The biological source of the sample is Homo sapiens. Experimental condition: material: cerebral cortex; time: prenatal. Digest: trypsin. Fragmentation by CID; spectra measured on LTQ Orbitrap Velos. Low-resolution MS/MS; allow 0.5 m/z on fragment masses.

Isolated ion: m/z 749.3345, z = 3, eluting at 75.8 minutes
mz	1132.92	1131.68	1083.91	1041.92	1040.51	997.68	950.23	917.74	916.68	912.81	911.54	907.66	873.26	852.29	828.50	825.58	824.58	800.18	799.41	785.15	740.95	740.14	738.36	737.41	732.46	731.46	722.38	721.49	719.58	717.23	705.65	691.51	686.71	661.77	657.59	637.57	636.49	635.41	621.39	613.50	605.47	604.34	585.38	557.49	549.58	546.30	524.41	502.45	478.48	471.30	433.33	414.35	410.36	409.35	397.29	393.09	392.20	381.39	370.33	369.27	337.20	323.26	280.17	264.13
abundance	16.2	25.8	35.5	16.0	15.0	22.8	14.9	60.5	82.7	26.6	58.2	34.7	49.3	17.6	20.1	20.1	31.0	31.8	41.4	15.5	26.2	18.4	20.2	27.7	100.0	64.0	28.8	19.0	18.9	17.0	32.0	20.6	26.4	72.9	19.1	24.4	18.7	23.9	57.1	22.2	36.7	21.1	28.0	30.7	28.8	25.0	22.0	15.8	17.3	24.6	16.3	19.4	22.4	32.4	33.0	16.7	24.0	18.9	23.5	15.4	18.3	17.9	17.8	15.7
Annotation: {"397.29": "b4-H2O", "433.33": "y3", "502.45": "b5", "546.30": "y4", "549.58": "y8 2+", "635.41": "y10 2+", "799.41": "y13 2+", "824.58": "y6", "825.58": "y6 isotope", "873.26": "y14 2+", "907.66": "b16 2+", "911.54": "y7", "916.68": "y15 2+", "1131.68": "b11-H2O"}
Top hit: EDAVSFAEKN(deam)GWSYDIEER (high)
PTMs: deamidation on N10
Elemental formula: C98H140N24O37
Calculated monoisotopic mass: 2244.9811 Da
Precursor mass error: +0.2 ppm
Intensity explained: 26%
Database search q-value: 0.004
Source protein: NADH dehydrogenase [ubiquinone] iron-sulfur protein 4, mitochondrial (NDUFS4, O43181)
Order not shown by the fragments: E1-V4, A7-K9, N10-G11, Y14-D15, E17-R19